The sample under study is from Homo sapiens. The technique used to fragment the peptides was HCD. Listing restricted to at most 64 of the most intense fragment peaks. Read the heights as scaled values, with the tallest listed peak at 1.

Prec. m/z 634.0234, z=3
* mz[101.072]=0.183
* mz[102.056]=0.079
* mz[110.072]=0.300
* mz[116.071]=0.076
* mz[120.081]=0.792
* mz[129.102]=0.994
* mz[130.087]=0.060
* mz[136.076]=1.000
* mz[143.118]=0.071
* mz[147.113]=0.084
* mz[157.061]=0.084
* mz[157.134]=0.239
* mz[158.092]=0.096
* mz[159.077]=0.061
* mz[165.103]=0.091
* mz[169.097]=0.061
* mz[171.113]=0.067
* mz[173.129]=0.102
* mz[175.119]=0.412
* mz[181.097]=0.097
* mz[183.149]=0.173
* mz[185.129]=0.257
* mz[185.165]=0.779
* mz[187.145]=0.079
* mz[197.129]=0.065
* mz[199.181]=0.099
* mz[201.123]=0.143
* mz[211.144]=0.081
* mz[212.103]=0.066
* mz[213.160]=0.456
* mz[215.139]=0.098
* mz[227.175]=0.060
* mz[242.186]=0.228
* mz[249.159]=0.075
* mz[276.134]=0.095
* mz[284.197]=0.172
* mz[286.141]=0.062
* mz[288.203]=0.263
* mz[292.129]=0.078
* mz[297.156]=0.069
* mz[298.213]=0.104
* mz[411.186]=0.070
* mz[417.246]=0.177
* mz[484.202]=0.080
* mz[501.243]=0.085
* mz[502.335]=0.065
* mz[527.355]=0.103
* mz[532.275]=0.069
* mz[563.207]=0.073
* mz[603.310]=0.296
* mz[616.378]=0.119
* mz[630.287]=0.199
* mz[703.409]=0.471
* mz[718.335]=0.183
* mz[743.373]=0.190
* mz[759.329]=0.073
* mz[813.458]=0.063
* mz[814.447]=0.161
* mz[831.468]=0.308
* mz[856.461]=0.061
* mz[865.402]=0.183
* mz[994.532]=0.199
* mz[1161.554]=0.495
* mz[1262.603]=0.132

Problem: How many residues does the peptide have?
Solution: Residues: 17.

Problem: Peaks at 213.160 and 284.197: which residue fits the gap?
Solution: Gap of 71.037 observed, consistent with residue mass 71.037 for alanine (A).

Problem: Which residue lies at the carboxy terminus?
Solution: Arginine (R)

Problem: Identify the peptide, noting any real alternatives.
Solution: VLALLKTPAQFDADELR
Posterior probability: 99%
Also possible: none

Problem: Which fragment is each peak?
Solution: 120.081 [immonium F], 185.165 [a2], 1161.554 [y10], 213.160 [b2], 175.119 [y1], 603.310 [y5], 288.203 [y2], 630.287 [PAQFDA internal], 865.402 [y7], 101.072 [immonium Q], 718.335 [y6], 417.246 [y3], 284.197 [b3], 1262.603 [y11], 298.213 [LAL internal], 158.092 [y1-NH3], 102.056 [immonium E], 532.275 [y4], 297.156 [PAQ internal]